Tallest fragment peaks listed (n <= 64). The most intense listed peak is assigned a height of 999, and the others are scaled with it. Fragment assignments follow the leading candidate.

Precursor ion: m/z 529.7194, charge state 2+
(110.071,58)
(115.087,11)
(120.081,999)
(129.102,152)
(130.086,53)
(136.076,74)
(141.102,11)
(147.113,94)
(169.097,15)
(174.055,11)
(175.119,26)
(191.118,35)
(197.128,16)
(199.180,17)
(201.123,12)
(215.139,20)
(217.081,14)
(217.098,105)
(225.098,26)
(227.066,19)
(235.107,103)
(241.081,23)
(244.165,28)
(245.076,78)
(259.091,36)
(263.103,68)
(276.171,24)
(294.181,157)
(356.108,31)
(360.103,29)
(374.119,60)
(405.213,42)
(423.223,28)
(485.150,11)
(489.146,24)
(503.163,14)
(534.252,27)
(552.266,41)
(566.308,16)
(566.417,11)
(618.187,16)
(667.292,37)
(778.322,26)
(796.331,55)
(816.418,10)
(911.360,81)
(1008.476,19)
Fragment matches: 120.081: imm F, 129.102: y1-H2O, 130.086: y1-NH3, 147.113: y1, 217.081: internal DE-CO, 227.066: internal DE-H2O, 235.107: a2, 241.081: internal EE-H2O, 245.076: internal DE, 259.091: internal EE, 263.103: b2, 276.171: y2-H2O, 294.181: y2, 356.108: internal EDE-H2O, 360.103: internal DED, 374.119: internal EDE, 405.213: y3-H2O, 423.223: y3, 489.146: internal DEDE, 503.163: internal EDEE, 534.252: y4-H2O, 552.266: y4, 667.292: y5, 778.322: y6-H2O, 796.331: y6, 911.360: y7
Sequences that fit:
1. FDEDEEFK - very high, 99%
Modifications: none
Calculated monoisotopic mass: 1057.4240 Da
Mass error: +0.2 ppm
Matched intensity: 81%
Bond coverage: 7 of 7
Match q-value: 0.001
Observed mass: 1057.424 Da

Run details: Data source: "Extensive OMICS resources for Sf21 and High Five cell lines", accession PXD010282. Organisms in this study: Spodoptera frugiperda and Trichoplusia ni. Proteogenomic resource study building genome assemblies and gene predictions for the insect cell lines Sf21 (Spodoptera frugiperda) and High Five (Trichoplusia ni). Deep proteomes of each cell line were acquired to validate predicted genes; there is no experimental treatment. Conditions of this sample: strain: Sf21; material: cells; extract: tryptic peptides, high pH reversed-phase prefractionated; method: MaxQuant Andromeda peak list, HCD FTMS. Digestion: trypsin. Note that fragments of known charge are reported as if singly charged.